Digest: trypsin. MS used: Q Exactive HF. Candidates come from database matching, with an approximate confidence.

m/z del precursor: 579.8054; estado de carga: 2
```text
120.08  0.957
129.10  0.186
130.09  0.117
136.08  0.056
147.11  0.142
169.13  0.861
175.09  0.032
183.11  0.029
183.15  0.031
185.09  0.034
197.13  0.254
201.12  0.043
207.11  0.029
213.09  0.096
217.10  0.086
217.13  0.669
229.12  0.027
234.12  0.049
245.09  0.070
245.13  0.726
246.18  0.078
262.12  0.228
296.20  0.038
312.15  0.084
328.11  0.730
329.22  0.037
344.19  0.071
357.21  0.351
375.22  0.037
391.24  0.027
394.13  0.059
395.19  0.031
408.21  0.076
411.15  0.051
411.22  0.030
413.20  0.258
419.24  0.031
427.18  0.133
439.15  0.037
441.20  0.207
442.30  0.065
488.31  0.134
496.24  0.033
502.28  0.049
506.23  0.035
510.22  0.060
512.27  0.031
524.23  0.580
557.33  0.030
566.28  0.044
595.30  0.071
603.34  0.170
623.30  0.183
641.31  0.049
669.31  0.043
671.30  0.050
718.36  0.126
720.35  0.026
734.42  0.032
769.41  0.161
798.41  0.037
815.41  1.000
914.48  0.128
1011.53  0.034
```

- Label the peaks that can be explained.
  imm(F) (120.08), y1-H2O+ (129.10), y1-NH3+ (130.09), y1+ (147.11), int. PV-CO (169.13), int. DP-CO (185.09), int. PV (197.13), int. VE-CO (201.12), int. DP (213.09), a2+ (217.13), int. VE (229.12), b2+ (245.13), int. PVD (312.15), int. DDP (328.11), b3+ (344.19), y3-H2O+ (357.21), y3+ (375.22), y7++ (408.21), int. PVDD (427.18), int. DDPI (441.20), y4+ (488.31), int. PVDDP (524.23), b6+ (671.30), y7+ (815.41), y8+ (914.48), y9+ (1011.53)

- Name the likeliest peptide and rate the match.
    FPVDDPIVEK (very likely, 90%)
  FPVDPDIVEK (long shot, 5%)